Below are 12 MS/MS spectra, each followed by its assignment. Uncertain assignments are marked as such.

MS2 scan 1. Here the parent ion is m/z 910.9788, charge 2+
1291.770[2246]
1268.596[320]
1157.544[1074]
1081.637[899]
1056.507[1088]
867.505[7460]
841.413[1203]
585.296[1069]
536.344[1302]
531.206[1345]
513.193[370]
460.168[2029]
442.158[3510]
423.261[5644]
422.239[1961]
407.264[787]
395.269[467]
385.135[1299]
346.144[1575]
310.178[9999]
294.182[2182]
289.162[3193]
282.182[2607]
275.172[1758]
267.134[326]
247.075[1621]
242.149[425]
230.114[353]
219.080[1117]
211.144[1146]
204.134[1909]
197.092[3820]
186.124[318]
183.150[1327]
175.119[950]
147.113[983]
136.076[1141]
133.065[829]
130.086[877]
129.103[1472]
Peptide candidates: {"[Formyl]-APIILQTSQGGAAYFAGK": 0.90}
Formula: C83H129N21O25
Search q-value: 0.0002
Precursor neutral mass: 1819.943 Da
Order taken from the database: A1-P2, S8-Q9, G10-A13
Ions assigned:
ion	m/z
y1	147.11
y2	204.13
y3	275.17
y4	422.24
y5	585.30
y9	841.41
y11	1056.51
y12	1157.54
b2	197.09
b3	310.18
b4	423.26
b5	536.34
y1-H2O	129.10
y1-NH3	130.09
y2-H2O	186.12
y13-NH3	1268.60
a3	282.18
internal PI-CO	183.15
internal PI	211.14
internal QT	230.11
internal LQ	242.15
imm. Y	136.08

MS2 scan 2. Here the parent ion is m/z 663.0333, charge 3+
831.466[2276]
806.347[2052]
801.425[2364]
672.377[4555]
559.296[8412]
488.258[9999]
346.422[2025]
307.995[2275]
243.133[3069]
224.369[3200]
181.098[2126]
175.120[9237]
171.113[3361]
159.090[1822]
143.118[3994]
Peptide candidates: {"AVLEYLAAEILELAGNAAR": 0.90}
Formula: C89H147N23O28
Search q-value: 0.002
Precursor neutral mass: 1986.078 Da
Order taken from the database: A1-V2, L3-A8, E9-L11, G15-A18
Ions assigned:
ion	m/z
y1	175.12
y5	488.26
y6	559.30
y7	672.38
y8	801.43
b2	171.11
b8	831.47
a2	143.12
internal LE	243.13

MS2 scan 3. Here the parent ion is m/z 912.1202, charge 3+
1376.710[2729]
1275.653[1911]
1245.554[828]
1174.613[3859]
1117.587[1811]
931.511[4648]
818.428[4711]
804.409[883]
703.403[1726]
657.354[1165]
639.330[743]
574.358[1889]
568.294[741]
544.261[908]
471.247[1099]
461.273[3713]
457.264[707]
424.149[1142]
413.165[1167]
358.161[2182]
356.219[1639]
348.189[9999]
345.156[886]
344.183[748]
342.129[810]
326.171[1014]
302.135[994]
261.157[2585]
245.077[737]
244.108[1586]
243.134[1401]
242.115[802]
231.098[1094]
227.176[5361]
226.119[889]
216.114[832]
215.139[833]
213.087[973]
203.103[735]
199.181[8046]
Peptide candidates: {"LLETEAFED[Dehydrated]NTITTGWLDELISNK": 0.65, "LLETEAFE[Dehydrated]DNTITTGWLDELISNK": 0.10, "LLETEAFEDNT[Dehydrated]ITTGWLDELISNK": 0.10}
The doubt is over which residue is modified.
Precursor neutral mass: 2733.339 Da
Ions assigned, assuming the first:
ion	m/z
y2	261.16
y3	348.19
y4	461.27
y5	574.36
y6	703.40
y7	818.43
y8	931.51
y9	1117.59
y10	1174.61
y11	1275.65
y12	1376.71
b2	227.18
b3	356.22
b4	457.26
b7	804.41
b5-H2O	568.29
a2	199.18
internal TT	203.10
internal ET-H2O	213.09
internal TI	215.14
internal GW-CO	216.11
internal ET	231.10
internal LE	243.13
internal GW	244.11
internal DE	245.08
internal TEA	302.14
internal LET-H2O	326.17
internal LET	344.18
internal TGW	345.16
internal LDE	358.16
internal LDEL	471.25

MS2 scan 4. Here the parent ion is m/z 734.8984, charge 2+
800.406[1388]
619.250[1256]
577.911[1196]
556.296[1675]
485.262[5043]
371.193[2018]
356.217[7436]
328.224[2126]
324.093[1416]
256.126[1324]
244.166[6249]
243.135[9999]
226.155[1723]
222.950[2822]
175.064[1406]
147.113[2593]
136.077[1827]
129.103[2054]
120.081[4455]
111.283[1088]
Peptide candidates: {"[Formyl]-TLLEAIDAIEQPK": 0.90}
Formula: C65H109N15O23
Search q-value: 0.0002
Precursor neutral mass: 1467.782 Da
Order taken from the database: T1-L2, D7-Q11
Ions assigned:
ion	m/z
y1	147.11
y2	244.17
y7	800.41
b2	243.14
b3	356.22
b4	485.26
b5	556.30
y1-H2O	129.10
y2-H2O	226.16
a3	328.22
internal IEQ	371.19

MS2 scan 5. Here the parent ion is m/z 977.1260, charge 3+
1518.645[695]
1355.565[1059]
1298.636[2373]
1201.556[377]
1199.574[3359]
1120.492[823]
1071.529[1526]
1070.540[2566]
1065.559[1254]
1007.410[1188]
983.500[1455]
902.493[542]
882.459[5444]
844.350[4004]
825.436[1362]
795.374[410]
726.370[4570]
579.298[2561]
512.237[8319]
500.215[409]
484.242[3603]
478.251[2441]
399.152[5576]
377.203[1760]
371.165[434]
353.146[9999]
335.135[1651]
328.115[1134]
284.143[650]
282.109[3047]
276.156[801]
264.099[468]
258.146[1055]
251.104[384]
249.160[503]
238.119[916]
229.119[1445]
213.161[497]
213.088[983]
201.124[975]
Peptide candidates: {"DPSAIPWS[Formyl]ETGADYIVESTGVFTTTEK": 0.30, "[Formyl]-DPSAIPWSETGADYIVESTGVFTTTEK": 0.20, "DPSAIPWSET[Formyl]GADYIVESTGVFTTTEK": 0.15, "DPS[Formyl]AIPWSETGADYIVESTGVFTTTEK": 0.15}
The doubt is over which residue is modified.
Precursor neutral mass: 2928.356 Da
Ions assigned, assuming the first:
ion	m/z
y2	276.16
y3	377.20
y4	478.25
y5	579.30
y6	726.37
y7	825.44
y8	882.46
y9	983.50
y10	1070.54
y11	1199.57
y12	1298.64
b2	213.09
b5	484.24
b13	1355.57
b14	1518.65
y2-H2O	258.15
b3-H2O	282.11
b4-H2O	353.15
internal VE-CO	201.12
internal IV	213.16
internal VE	229.12

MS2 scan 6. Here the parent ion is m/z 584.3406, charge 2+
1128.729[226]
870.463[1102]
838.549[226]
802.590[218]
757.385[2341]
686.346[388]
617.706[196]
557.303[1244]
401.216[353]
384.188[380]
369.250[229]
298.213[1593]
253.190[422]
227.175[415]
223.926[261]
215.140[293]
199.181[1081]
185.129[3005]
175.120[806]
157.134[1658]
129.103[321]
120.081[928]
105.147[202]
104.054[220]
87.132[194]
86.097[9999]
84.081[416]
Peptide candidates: {"IAIIAEGVPER": 0.99}
Formula: C52H90N14O16
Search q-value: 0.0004
Precursor neutral mass: 1166.667 Da
Order taken from the database: I1-A2, G7-V8, P9-E10
Ions assigned:
ion	m/z
y1	175.12
y3	401.22
y5	557.30
y6	686.35
y7	757.39
y8	870.46
b2	185.13
b3	298.21
y3-NH3	384.19
a2	157.13
internal II-CO	199.18
internal II	227.18
internal AIIA	369.25
imm. L/I	86.10

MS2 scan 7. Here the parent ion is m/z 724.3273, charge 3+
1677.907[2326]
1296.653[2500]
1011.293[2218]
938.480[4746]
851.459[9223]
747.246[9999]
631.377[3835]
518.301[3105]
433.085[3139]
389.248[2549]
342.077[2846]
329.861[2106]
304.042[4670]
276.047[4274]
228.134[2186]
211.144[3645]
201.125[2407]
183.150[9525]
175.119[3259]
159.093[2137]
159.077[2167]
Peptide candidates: {"C[Pyro-carbamidomethyl]C[Carbamidomethyl]ESNLEPLFSGYIETLR": 0.90}
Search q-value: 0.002
Precursor neutral mass: 2169.960 Da
Order taken from the database: C1-C2, S4-L6, E7-F10, G12-Y13, T16-L17
Ions assigned:
ion	m/z
y1	175.12
y3	389.25
y4	518.30
y5	631.38
y7	851.46
y8	938.48
b2	304.04
b3	433.09
b6	747.25
a2	276.05
internal PL-CO	183.15
internal PL	211.14
internal NL	228.13

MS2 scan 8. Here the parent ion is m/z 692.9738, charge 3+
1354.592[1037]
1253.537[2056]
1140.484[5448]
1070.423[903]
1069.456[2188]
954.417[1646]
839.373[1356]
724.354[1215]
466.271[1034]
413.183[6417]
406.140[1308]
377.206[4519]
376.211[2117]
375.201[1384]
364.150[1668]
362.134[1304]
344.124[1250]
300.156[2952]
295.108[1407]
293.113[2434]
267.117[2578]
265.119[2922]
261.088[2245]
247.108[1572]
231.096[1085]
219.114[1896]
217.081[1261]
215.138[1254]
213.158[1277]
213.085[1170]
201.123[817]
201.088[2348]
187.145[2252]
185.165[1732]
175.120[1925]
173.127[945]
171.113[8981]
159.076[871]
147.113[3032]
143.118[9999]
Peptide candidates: {"VAEYMETLADDDEERYK": 0.99}
Formula: C88H133N21O35S
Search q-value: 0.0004
Precursor neutral mass: 2075.900 Da
Order taken from the database: V1-A2, Y4-E6, T7-L8, R15-Y16
Ions assigned:
ion	m/z
y1	147.11
y3	466.27
y5	724.35
y6	839.37
y7	954.42
y8	1069.46
y9	1140.48
y11	1354.59
b2	171.11
b3	300.16
a2	143.12
internal TL-CO	187.15
internal AE	201.09
internal ET-H2O	213.09
internal TL	215.14
internal ET	231.10
internal ME	261.09
internal EY-CO	265.12
internal EY	293.11
internal AEY	364.15

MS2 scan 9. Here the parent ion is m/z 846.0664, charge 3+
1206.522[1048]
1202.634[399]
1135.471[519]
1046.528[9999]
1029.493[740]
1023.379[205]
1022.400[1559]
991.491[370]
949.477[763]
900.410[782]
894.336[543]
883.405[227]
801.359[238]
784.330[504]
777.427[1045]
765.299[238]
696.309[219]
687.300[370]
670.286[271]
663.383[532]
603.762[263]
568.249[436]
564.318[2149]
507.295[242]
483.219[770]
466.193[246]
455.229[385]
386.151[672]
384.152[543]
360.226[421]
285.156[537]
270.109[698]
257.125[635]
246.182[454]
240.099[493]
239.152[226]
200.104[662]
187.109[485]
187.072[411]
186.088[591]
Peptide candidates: {"[Formyl]-SVEM[Oxidation]HHEQLAQGVPGDNVGFNVK": 0.65}
Precursor neutral mass: 2535.177 Da
Ions assigned:
ion	m/z
y2	246.18
y3	360.23
y4	507.30
y5	564.32
y6	663.38
y7	777.43
y9	949.48
y10	1046.53
y12	1202.63
b6	765.30
b7	894.34
b8	1022.40
b9	1135.47
b9++	568.25
b10	1206.52
b10++	603.76
b12++	696.31
y10-NH3	1029.49
b12-H2O++	687.30
a2	187.11
internal QG	186.09
internal AQ	200.10
internal AQG	257.13
internal PGD	270.11
internal QGV	285.16
internal PGDN	384.15
internal PGDNV	483.22

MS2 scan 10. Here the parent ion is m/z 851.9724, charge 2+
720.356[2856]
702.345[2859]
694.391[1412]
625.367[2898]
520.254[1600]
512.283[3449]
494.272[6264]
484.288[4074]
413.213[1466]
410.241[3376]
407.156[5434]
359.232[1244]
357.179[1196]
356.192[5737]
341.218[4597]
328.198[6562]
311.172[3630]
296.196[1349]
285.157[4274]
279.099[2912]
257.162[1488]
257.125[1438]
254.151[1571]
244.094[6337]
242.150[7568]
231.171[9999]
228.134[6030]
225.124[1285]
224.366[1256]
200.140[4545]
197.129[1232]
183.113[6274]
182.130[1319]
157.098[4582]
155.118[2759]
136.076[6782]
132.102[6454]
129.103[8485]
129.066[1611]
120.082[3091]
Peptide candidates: {"GVAGAGVLSIYDQLQVL": 0.99}
Formula: C77H127N19O24
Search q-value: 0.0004
Precursor neutral mass: 1701.930 Da
Order taken from the database: G1-V2, S9-L14
Ions assigned:
ion	m/z
y1	132.10
y2	231.17
y3	359.23
b2	157.10
b3	228.13
b4	285.16
b5	356.19
b6	413.21
b7	512.28
b8	625.37
y3-H2O	341.22
b7-H2O	494.27
b9-H2O	694.39
a2	129.10
a3	200.14
a4	257.16
a5	328.20
a7	484.29
internal AG	129.07
internal QL	242.15
internal DQ	244.09
internal AGAG	257.13
internal YD	279.10
internal DQL	357.18
internal YDQ	407.16
imm. Y	136.08

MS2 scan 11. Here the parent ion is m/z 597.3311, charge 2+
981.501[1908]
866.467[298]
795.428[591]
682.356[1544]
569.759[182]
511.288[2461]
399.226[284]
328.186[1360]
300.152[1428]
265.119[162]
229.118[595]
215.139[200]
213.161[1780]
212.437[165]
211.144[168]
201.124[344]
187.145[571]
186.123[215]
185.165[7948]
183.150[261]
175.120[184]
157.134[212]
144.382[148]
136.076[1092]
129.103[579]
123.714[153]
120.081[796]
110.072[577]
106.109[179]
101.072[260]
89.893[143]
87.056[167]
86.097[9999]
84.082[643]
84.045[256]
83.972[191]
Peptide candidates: no confident match
Precursor neutral mass: 1192.648 Da

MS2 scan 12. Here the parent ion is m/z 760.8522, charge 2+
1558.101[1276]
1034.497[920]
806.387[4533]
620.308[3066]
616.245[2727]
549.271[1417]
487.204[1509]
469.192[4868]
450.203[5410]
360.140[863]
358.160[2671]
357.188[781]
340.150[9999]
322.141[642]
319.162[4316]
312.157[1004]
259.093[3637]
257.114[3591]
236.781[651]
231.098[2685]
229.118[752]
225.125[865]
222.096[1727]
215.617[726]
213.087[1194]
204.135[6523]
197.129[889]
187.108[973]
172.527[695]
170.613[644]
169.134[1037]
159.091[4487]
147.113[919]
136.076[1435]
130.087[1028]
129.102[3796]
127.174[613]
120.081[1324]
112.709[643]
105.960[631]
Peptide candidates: {"[Formyl]-DLTEEVWAVMDGK": 0.90}
Formula: C66H101N15O24S
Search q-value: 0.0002
Precursor neutral mass: 1519.690 Da
Order taken from the database: D1-L2
Ions assigned:
ion	m/z
y1	147.11
y2	204.14
y3	319.16
y4	450.20
y5	549.27
y6	620.31
y7	806.39
y9	1034.50
b2	257.11
b3	358.16
b4	487.20
b5	616.25
y1-H2O	129.10
y1-NH3	130.09
y2-NH3	187.11
b3-H2O	340.15
b4-H2O	469.19
a2	229.12
internal TE-H2O	213.09
internal TE	231.10
internal EE	259.09
internal TEE	360.14
imm. W	159.09

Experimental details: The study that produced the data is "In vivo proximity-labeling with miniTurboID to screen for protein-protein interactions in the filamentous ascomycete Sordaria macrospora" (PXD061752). Sample: Sordaria macrospora. Protein cleavage by trypsin. The measurements were made on Q Exactive HF. Fragment m/z values are singly charged equivalents where a charge could be assigned, and as recorded otherwise.